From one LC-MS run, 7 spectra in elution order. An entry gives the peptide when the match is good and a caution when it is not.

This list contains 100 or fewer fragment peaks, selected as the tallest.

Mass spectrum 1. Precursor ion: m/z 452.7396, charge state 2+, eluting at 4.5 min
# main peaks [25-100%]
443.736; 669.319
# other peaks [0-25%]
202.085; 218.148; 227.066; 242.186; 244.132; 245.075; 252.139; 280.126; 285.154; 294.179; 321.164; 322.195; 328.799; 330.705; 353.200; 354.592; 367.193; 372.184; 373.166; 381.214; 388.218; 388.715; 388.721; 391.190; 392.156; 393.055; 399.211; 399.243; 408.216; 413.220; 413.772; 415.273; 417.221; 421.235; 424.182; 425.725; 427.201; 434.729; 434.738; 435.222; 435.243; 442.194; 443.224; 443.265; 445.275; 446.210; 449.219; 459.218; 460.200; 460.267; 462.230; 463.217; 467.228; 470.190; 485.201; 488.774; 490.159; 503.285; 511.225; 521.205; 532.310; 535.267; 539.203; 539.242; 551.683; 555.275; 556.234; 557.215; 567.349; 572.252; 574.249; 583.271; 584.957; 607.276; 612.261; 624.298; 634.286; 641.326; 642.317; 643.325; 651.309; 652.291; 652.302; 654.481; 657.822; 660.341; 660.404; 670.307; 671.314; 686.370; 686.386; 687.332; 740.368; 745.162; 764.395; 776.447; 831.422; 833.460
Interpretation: EDKSNIKA - firm, 99%
Ions assigned: 218.148 y2, 227.066 b2-H2O, 242.186 int(IK), 245.075 b2, 322.195 y6-NH3++, 330.705 y6++, 373.166 b3, 388.218 y7++, 399.211 b7-H2O++, 408.216 b7++, 442.194 b4-H2O, 443.736 parent-H2O++, 445.275 y4, 460.200 b4, 532.310 y5, 556.234 b5-H2O, 557.215 b5-NH3, 574.249 b5, 660.404 y6, 669.319 b6-H2O, 670.307 b6-NH3, 687.332 b6

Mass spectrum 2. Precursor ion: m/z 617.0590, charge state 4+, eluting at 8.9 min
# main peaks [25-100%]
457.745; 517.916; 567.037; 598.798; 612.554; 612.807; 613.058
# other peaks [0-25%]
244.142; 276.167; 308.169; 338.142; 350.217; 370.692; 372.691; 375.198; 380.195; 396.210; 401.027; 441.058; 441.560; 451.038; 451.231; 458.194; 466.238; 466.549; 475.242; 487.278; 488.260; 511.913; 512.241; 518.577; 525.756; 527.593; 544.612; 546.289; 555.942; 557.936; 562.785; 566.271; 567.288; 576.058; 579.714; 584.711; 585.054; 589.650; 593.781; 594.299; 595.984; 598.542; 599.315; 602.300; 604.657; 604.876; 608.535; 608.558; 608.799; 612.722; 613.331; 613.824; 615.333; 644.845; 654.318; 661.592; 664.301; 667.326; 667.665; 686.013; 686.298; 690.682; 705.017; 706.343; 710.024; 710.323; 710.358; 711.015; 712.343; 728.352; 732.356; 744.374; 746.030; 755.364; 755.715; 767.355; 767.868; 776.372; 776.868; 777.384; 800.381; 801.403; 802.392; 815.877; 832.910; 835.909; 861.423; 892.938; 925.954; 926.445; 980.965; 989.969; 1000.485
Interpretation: SRRSLDNEMYLEGLGRLHMTS - good, 85%; alternatively other - speculative, 15%
Ions assigned: 244.142 b2, 338.142 y3, 372.691 y6++, 457.745 y8++, 487.278 b4, 517.916 b13+++, 598.798 y11-NH3++, 612.554 parent-H2O++++, 612.807 parent-NH3++++, 613.058 parent-NH3++++ 13C, 710.024 b18+++, 744.374 y6, 767.355 b13-H2O++, 776.372 b13++, 776.868 b13++ 13C, 801.403 y7, 832.910 b14++, 861.423 b15++, 980.965 y17-H2O++, 989.969 y17++

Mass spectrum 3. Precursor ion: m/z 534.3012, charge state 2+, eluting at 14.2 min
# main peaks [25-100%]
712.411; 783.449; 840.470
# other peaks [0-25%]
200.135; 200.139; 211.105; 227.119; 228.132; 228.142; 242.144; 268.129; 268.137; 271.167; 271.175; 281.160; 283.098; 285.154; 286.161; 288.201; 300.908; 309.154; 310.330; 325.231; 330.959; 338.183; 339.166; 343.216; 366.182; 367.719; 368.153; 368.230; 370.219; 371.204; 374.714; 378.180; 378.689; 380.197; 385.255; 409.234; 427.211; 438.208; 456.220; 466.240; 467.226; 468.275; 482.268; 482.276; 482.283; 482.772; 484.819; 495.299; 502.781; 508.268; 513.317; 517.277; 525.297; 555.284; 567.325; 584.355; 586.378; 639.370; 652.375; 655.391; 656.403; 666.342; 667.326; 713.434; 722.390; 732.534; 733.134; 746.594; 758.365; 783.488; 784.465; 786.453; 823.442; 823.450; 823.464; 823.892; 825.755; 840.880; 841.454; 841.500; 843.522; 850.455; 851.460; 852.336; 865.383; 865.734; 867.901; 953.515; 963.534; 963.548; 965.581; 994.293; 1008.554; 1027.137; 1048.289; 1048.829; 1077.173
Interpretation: NLGAGAAQPLR - firm, 99%
Ions assigned: 200.139 a2, 211.105 b2-NH3, 228.132 b2, 268.129 b3-NH3, 271.175 y2-NH3, 285.154 b3, 288.201 y2, 338.183 b4-H2O, 339.166 b4-NH3, 368.230 y3-NH3, 385.255 y3, 466.240 b6-H2O, 467.226 b6-NH3, 513.317 y4, 525.297 parent-H2O++, 555.284 b7, 567.325 y5-NH3, 584.355 y5, 655.391 y6, 712.411 y7, 783.449 y8, 823.442 y9-NH3, 840.470 y9

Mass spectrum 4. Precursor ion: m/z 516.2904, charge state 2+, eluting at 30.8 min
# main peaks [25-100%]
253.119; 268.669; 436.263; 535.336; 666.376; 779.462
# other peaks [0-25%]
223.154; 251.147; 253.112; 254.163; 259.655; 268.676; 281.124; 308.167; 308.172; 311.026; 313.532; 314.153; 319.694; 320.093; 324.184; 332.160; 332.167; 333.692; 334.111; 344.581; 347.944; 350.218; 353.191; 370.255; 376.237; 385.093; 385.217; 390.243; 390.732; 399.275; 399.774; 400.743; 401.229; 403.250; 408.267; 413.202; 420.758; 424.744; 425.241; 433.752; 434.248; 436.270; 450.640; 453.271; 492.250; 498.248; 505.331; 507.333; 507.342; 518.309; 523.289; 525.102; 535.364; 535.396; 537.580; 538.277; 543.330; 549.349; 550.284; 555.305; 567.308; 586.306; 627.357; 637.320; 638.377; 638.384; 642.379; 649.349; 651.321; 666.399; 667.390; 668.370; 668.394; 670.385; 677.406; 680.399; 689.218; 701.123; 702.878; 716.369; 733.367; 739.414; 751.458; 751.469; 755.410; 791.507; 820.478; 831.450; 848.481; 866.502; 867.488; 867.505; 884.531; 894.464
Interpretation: KGIHVMLSF - firm, 99%
Ions assigned: 253.119 y2, 259.655 b5-NH3++, 308.172 int(GIH), 314.153 int(MLS-H2O), 332.167 int(MLS), 333.692 b6++, 350.218 int(IHV), 424.744 b8-H2O++, 425.241 b8-NH3++, 433.752 b8++, 436.270 b4, 507.342 a5, 518.309 b5-NH3, 535.336 b5, 638.384 a6, 649.349 b6-NH3, 666.376 b6, 733.367 y6, 751.469 a7, 779.462 b7, 848.481 b8-H2O, 866.502 b8

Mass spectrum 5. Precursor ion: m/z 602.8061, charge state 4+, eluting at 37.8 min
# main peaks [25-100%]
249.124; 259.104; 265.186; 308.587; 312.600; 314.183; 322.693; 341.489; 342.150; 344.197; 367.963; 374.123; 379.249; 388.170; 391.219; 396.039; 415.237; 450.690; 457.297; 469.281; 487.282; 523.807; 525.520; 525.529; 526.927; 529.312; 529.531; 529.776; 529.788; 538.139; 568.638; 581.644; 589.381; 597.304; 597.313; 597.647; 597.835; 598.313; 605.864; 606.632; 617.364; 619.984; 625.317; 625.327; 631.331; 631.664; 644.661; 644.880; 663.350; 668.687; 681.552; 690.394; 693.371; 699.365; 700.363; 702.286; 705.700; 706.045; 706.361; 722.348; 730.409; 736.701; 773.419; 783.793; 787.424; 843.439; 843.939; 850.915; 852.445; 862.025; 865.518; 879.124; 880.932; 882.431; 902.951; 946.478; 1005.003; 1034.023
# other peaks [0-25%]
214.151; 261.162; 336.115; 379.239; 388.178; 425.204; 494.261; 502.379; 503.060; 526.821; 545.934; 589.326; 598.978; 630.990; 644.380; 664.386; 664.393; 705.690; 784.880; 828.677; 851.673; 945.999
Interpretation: EFQLTSEDMKVLDDLNKNIR - good, 90%
Ions assigned: 249.124 a2, 259.104 b2-H2O, 314.183 y5-NH3++, 322.693 y5++, 379.239 y6++, 494.261 y8++, 597.313 y15+++, 598.313 parent-H2O++++, 630.990 y16+++, 644.380 y5, 664.386 y11++, 668.687 y17+++, 787.424 y13++, 843.439 y14-NH3++, 843.939 y14-NH3++ 13C, 945.999 y16++

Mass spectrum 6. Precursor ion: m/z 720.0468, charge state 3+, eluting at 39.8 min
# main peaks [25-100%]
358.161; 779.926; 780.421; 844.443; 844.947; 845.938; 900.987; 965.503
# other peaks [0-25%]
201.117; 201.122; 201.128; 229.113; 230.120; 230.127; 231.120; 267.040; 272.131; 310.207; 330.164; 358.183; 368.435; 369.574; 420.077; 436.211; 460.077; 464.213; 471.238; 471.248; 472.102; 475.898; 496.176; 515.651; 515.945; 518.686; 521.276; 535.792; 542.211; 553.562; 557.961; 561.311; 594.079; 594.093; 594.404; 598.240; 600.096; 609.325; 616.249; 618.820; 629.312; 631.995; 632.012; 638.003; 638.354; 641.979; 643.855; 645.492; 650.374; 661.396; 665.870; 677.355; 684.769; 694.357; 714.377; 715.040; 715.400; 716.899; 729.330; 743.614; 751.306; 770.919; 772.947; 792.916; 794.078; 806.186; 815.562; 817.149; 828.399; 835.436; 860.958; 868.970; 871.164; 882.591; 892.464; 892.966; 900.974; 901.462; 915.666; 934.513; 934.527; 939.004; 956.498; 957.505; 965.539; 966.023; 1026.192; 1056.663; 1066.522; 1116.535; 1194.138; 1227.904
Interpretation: DLEIEEVLFHPKYNINGK - good, 90%
Ions assigned: 201.122 a2, 330.164 a3, 358.161 b3, 471.248 b4, 535.792 y9++, 609.325 y10++, 665.870 y11++, 714.377 parent-NH3+++, 715.400 y12++, 729.330 b6, 770.919 y13-H2O++, 779.926 y13++, 780.421 y13++ 13C, 828.399 b7, 835.436 y14-H2O++, 844.443 y14++, 844.947 y14++ 13C, 892.464 y15-NH3++, 892.966 y15-NH3++ 13C, 900.987 y15++, 956.498 y16-H2O++, 965.503 y16++

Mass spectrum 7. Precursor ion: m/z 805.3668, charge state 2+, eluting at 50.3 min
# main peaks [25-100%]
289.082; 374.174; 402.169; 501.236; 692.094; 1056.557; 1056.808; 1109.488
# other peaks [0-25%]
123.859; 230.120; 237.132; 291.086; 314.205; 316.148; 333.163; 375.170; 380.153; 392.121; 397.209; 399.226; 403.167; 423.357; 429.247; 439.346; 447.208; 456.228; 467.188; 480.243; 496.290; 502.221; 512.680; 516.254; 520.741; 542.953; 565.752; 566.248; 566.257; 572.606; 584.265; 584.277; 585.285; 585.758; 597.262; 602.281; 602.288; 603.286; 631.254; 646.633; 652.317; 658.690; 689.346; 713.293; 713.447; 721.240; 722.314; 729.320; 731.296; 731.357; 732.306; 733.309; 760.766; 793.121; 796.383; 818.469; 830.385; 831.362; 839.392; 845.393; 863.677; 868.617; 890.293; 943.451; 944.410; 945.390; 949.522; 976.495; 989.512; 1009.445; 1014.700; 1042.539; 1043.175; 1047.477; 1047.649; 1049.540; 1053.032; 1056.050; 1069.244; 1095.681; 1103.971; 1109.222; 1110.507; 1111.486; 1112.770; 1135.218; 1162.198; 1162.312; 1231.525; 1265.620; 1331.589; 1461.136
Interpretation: [Acetyl]-MDLVTYDDVHVNF - tentative, 50%; alternatively [Acetyl]-MDIVTYDDVHVNF - tentative, 50%
I/L variants: identical fragment masses.
Ions assigned for the leading candidate: 289.082 b2, 314.205 int(LVT), 374.174 a3, 402.169 b3, 467.188 int(DDVH), 501.236 b4, 516.254 y4, 584.277 b5-H2O, 602.288 b5, 652.317 y11-H2O++, 1109.488 y9, 1231.525 b10

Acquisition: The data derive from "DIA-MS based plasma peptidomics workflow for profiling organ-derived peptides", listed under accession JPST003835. Sample organism: Mus musculus. Recorded for this sample: material: plasma; extract: endogenous peptide extract. A protease was not used on the sample before the peptides were measured. The mass spectrometer was timsTOF HT.